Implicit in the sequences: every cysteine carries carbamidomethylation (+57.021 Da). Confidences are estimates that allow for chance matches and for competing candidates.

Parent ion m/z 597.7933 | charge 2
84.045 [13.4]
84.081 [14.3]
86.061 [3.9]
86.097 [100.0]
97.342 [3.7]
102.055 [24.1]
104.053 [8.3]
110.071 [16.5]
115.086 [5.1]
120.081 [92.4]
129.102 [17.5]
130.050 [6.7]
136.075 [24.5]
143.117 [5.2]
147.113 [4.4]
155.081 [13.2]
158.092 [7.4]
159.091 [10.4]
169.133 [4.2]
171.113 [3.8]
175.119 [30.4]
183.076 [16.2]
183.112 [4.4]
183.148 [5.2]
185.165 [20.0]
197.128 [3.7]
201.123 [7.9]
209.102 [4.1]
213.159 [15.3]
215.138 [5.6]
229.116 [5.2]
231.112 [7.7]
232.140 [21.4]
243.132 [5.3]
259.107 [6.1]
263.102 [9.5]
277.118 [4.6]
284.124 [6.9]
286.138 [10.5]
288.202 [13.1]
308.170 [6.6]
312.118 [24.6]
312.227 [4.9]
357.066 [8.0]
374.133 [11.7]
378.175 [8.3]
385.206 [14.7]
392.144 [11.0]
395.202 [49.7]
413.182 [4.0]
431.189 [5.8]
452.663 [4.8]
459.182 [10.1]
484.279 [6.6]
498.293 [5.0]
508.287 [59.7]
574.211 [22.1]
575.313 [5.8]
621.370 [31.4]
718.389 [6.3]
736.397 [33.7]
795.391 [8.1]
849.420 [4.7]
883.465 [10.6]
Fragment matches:
175.12 → y(1)
232.14 → y(2)
395.20 → y(3)
508.29 → y(4)
621.37 → y(5)
736.40 → y(6)
883.47 → y(7)
183.08 → b(2)
312.12 → b(3)
459.18 → b(4)
574.21 → b(5)
158.09 → y(1)-NH3
378.18 → y(3)-NH3
718.39 → y(6)-H2O
84.05 → a(1)
155.08 → a(2)
284.12 → a(3)
431.19 → a(4)
201.12 → internal DI-CO
229.12 → internal DI
259.11 → internal EF-H2O
263.10 → internal FD
277.12 → internal EF
374.13 → internal EFD-H2O
392.14 → internal EFD
86.10 → Imm-L/I
102.06 → Imm-E
120.08 → Imm-F
136.08 → Imm-Y
Peptide: [Gln->pyro-Glu]-QAEFDIIYGR
Probability: 99%
Mods: cyclisation to pyroglutamate on the N-terminus; Molecular formula: C55H79N13O17; Precursor error: +0.3 ppm; Intensity explained: 71%; Bond coverage: 8 of 9; Residues whose order the peaks leave open: Q1-A2

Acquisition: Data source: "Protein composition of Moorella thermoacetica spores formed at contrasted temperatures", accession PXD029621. The sample analysed here came from Moorella thermoacetica ATCC 39073. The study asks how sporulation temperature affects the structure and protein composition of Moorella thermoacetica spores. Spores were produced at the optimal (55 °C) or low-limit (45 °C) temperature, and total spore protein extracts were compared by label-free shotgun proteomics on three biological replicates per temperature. Conditions of this sample: strain: ATCC 39073; material: spores; treatment: sporulation at 55 °C; medium: meat liver agar; extract: total spore protein extract. Digestion protease: trypsin. Acquisition details: instrument Exactive Plus, fragmentation HCD.